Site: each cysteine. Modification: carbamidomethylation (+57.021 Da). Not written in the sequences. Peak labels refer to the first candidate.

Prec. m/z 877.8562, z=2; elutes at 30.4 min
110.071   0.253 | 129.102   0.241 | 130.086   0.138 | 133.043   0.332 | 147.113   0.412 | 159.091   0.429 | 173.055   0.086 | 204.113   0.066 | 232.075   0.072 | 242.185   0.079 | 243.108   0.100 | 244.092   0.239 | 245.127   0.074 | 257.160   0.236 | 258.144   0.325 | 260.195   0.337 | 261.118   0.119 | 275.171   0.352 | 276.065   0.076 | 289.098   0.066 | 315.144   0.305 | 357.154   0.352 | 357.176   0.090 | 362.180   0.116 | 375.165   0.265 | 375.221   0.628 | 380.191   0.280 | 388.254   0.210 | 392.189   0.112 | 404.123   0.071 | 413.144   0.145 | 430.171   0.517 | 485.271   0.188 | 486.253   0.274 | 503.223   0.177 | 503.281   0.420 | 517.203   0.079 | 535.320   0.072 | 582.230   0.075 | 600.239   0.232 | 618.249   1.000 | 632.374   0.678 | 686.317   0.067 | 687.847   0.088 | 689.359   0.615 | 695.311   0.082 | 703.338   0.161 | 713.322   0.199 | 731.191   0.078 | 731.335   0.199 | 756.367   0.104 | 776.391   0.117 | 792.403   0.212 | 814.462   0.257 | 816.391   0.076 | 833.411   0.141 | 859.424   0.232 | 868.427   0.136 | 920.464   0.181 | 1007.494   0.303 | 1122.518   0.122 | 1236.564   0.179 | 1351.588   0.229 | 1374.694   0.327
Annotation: 129.102: y1-H2O, 130.086: y1-NH3, 133.043: immonium C(cam), 147.113: y1, 173.055: b2, 244.092: b3, 257.160: y2-H2O, 258.144: y2-NH3, 275.171: y2, 388.254: y3, 404.123: b4, 535.320: y4, 632.374: y5, 731.191: b7-NH3, 792.403: y6, 920.464: y7, 1007.494: y8, 1122.518: y9, 1236.564: y10, 1351.588: y11
Potential peptides:
1. GDACDNDSQCPFIQK: almost certain, 99%
Chemical formula: C70H107N21O28S2
Intensity explained: 33%
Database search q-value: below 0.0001
Protein match: Neurogenic locus notch homolog protein 1-like isoform X1 (LOC116305499, A0A6P8IW82)

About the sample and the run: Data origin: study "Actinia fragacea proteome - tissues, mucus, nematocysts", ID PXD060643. The specimen is from Actinia fragacea. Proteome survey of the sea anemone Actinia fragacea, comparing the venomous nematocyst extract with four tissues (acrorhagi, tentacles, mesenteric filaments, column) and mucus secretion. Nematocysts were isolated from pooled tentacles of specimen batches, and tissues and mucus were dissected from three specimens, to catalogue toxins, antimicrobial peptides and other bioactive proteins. The sample: material: nematocysts; extract: SDT buffer protein extract, trypsin digest. Proteolysis was carried out with trypsin. The spectra were recorded on Q Exactive HF.